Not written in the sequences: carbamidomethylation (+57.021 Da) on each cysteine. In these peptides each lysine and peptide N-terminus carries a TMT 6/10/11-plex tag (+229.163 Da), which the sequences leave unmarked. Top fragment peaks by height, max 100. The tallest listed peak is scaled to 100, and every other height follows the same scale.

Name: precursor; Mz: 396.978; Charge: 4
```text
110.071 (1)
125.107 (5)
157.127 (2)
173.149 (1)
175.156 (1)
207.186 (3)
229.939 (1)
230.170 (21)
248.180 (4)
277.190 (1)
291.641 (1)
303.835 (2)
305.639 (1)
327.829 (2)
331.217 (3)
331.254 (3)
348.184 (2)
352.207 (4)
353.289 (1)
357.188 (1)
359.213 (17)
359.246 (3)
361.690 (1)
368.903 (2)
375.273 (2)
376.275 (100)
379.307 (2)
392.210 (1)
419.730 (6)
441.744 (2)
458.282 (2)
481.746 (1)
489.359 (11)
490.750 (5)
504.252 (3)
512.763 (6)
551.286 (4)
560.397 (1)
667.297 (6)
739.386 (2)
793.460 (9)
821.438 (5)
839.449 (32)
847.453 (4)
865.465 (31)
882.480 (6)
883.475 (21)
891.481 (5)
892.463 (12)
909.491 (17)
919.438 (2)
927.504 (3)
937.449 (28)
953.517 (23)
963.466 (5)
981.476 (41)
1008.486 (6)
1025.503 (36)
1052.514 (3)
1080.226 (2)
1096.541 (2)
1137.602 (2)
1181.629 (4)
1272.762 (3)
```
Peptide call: EVTTIVDAIK, carrying a calcium ion in place of two protons (+37.947 Da) at an undetermined site
Confidence in the match: 0.90
Annotation: 376.275 y_1 | 489.359 y_2 | 560.397 y_3 | 357.188 y_4^2 | 359.213 b_1 | 458.282 b_2 | 1025.503 b_7 | 1096.541 b_8 | 359.246 y_1-17 | 348.184 y_4-18^2 | 331.217 a_1 | 230.170 cleaved tag

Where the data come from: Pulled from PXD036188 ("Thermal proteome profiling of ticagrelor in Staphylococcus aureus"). Sample: Staphylococcus aureus. Sample conditions: tmt mix: ticagrelor doses and temperatures (2D thermal proteome profiling). Protein digestion was performed with trypsin. Which instrument? Q Exactive.